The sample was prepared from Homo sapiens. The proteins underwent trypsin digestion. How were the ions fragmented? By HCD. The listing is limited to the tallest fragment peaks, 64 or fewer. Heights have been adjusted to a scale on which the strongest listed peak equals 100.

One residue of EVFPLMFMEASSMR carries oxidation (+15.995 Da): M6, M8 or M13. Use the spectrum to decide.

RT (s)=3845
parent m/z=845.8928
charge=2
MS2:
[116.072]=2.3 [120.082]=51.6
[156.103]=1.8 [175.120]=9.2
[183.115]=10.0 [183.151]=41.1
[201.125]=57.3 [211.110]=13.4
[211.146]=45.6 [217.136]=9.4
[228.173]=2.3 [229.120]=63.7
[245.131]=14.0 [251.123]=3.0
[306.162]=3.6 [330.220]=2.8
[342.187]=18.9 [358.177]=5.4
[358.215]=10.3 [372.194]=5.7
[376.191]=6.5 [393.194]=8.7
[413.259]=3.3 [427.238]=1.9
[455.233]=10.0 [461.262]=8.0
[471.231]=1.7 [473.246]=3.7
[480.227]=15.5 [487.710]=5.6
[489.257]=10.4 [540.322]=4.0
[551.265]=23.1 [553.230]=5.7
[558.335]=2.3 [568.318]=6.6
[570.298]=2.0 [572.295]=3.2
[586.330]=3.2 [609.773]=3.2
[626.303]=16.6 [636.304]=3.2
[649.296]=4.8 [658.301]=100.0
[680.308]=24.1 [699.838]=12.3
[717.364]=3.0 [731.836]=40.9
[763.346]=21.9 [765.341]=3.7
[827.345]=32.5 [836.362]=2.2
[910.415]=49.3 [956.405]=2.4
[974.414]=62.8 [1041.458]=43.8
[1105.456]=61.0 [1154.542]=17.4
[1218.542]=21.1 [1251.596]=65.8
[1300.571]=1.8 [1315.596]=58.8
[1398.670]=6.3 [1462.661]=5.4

With the modification at M8, the peptide reads EVFPLMFM[+15.9949]EASSMR. Localization to M8 is in line with y8 2+ at 487.710, y7 at 827.345 and y8 at 974.414; localization to M6 is not. It is M8, and not M13, that fits y4 at 480.227, y5 at 551.265 and y6 at 680.308.

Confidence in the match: 99%
Ion assignments: 175.120 is y1 | 306.162 is y2 | 393.194 is y3 | 480.227 is y4 | 551.265 is y5 | 680.308 is y6 | 827.345 is y7 | 974.414 is y8 | 487.710 is y8 2+ | 1105.456 is y9 | 553.230 is y9 2+ | 1218.542 is y10 | 609.773 is y10 2+ | 1315.596 is y11 | 658.301 is y11 2+ | 1462.661 is y12 | 731.836 is y12 2+ | 229.120 is b2 | 376.191 is b3 | 473.246 is b4 | 586.330 is b5 | 717.364 is b6 | 763.346 is y7-CH4SO | 910.415 is y8-CH4SO | 956.405 is y8-H2O | 1041.458 is y9-CH4SO | 1154.542 is y10-CH4SO | 1251.596 is y11-CH4SO | 626.303 is y11-CH4SO 2+ | 649.296 is y11-H2O 2+ | 1398.670 is y12-CH4SO | 699.838 is y12-CH4SO 2+ | 211.110 is b2-H2O | 358.177 is b3-H2O | 455.233 is b4-H2O | 568.318 is b5-H2O | 201.125 is a2 | 558.335 is a5 | 183.151 is internal-PL-CO | 211.146 is internal-PL | 217.136 is internal-FP-CO | 245.131 is internal-FP | 342.187 is internal-PLM | 358.215 is internal-FPL | 489.257 is internal-FPLM | 765.341 is internal-PLMFM[+15.9949]E | 120.082 is imm(F)